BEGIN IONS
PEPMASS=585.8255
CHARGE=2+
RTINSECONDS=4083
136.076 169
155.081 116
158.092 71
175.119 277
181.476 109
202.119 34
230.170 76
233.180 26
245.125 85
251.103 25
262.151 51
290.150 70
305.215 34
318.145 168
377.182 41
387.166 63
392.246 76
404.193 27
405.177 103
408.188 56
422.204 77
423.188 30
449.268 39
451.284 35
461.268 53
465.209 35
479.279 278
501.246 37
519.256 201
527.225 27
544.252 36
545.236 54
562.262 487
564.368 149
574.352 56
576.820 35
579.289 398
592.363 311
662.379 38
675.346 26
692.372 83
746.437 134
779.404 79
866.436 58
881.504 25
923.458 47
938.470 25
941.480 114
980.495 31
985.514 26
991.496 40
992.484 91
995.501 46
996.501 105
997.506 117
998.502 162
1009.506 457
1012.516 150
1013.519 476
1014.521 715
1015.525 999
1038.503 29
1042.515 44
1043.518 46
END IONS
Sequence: (tmtpro)-SSIPGYSR
Chance of being right: 0.99
Next best: n/a
Elemental formula: C45[13C]7H84N12[15N]2O16
Theoretical neutral mass: 1169.6365 Da
Precursor mass error: -0.1 ppm
Cleavages seen: 6 of 7
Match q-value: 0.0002
Measured neutral mass: 1169.636 Da
Peak assignments:
| m/z | ion |
|---|---|
| 136.076 | Y immonium |
| 158.092 | y1-NH3 |
| 175.119 | y1 |
| 245.125 | y2-NH3 |
| 262.151 | y2 |
| 290.150 | y5²⁺ |
| 305.215 | cleaved tag |
| 318.145 | internal-PGY |
| 392.246 | b1 |
| 405.177 | internal-PGYS |
| 408.188 | y3-NH3 |
| 451.284 | a2 |
| 461.268 | b2-H2O |
| 465.209 | y4-NH3 |
| 479.279 | b2 |
| 562.262 | y5-NH3 |
| 564.368 | a3 |
| 574.352 | b3-H2O |
| 576.820 | prec-H2O²⁺ |
| 579.289 | y5 |
| 592.363 | b3 |
| 675.346 | y6-NH3 |
| 692.372 | y6 |
| 746.437 | b5 |
| 779.404 | y7 |

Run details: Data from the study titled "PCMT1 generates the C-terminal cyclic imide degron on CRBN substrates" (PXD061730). Organisms in this study: Homo sapiens and Mus musculus. Sample details: run type: fraction series; material: hippocampus; tmt channels: wild type and Crbn knockout mice (4 each); fraction: 10. Digestion of the proteins employed trypsin. Spectra were acquired by HCD fragmentation; the instrument was Orbitrap Eclipse.